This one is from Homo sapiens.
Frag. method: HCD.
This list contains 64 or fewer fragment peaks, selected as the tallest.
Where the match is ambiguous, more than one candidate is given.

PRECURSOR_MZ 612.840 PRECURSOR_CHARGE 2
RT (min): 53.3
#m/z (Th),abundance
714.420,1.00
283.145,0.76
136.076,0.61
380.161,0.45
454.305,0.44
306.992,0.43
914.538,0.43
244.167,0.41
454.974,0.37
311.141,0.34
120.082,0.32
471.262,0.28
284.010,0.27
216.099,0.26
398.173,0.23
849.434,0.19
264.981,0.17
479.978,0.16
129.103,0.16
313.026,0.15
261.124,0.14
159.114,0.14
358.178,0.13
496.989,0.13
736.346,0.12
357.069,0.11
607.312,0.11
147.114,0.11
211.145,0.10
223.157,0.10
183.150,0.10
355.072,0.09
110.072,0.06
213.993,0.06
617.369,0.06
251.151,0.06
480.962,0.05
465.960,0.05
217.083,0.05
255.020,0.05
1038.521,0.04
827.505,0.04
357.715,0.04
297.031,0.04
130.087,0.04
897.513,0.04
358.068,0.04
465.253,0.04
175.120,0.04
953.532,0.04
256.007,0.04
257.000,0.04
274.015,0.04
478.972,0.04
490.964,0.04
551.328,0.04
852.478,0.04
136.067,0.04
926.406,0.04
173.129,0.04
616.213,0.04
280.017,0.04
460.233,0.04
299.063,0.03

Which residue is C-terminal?
Lysine (K)

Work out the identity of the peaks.
120.082  imm. F
129.103  y1-18
130.087  y1-17
136.076  imm. Y
147.114  y1
183.150  int. IP-28
211.145  int. IP
244.167  y2
261.124  int. PY
283.145  a2
311.141  b2
357.715  y6(2+)
358.178  int. PYP
380.161  b3-18
398.173  b3
454.305  y4
471.262  int. IPYP
617.369  y5
714.420  y6
827.505  y7
897.513  y8-17
914.538  y8

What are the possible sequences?
YFSIPYPLPK (prob. 0.99)

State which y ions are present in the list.
y1, y2, y4, y5, y6, y7 and y8.

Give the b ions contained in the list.
b2 and b3.

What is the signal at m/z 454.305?
mz=454.305; ion=y4; description=the last 4 residues (PLPK), charge 1+

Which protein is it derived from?
Endoplasmic reticulum aminopeptidase 1 (ERAP1, Q9NZ08), residues 296 to 305.